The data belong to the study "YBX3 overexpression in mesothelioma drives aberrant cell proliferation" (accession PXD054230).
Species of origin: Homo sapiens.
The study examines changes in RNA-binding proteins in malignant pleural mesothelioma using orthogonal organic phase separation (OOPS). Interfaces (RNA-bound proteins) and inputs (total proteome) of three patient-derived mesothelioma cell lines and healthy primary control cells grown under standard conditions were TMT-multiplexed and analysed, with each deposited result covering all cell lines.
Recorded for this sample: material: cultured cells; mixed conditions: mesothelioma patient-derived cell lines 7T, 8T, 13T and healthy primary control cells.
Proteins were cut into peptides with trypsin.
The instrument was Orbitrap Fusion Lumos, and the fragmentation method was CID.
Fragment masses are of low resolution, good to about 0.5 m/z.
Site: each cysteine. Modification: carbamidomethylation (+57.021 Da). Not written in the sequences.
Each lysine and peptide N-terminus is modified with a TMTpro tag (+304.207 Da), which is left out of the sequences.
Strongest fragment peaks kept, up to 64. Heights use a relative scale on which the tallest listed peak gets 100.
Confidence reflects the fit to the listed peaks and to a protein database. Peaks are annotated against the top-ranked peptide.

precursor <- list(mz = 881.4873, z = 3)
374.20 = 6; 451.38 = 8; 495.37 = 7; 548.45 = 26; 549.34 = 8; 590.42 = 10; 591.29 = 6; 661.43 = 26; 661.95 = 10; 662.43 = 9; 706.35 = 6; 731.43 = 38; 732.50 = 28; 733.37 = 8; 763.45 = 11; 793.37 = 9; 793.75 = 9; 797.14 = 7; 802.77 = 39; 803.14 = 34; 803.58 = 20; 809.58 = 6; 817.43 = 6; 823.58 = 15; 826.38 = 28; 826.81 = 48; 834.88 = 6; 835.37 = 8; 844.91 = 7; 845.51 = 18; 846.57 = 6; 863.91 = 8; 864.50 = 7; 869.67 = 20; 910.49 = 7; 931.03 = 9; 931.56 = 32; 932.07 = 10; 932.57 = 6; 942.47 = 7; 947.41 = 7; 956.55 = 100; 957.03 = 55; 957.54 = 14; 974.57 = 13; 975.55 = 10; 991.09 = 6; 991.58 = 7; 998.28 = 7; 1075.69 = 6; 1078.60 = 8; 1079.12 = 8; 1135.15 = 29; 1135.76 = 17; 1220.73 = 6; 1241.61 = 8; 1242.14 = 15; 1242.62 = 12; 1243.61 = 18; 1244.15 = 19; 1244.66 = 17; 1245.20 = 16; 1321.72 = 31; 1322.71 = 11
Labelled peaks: [(957.03, "b13²⁺"), (826.81, "b18³⁺"), (802.77, "b17³⁺"), (731.43, "y6"), (1321.72, "y9 or b10"), (1135.15, "b16²⁺"), (845.51, "b6"), (974.57, "b7"), (590.42, "b3"), (975.55, "b7 iso1"), (1078.60, "b15²⁺"), (991.58, "y15²⁺"), (374.20, "y3"), (1220.73, "y8"), (846.57, "b6 iso1"), (834.88, "y12²⁺"), (1075.69, "b8")]
Leading candidate: ATLAALETMDTGKPFLHAF
Confidence: confident
Chemical formula: C109[13C]14H194N24[15N]4O33S
Share of listed intensity explained: 33%
Bond coverage: 11 of 18
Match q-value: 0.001
From protein: Retinaldehyde dehydrogenase 3 (ALDH1A3, P47895)
Location: 112-130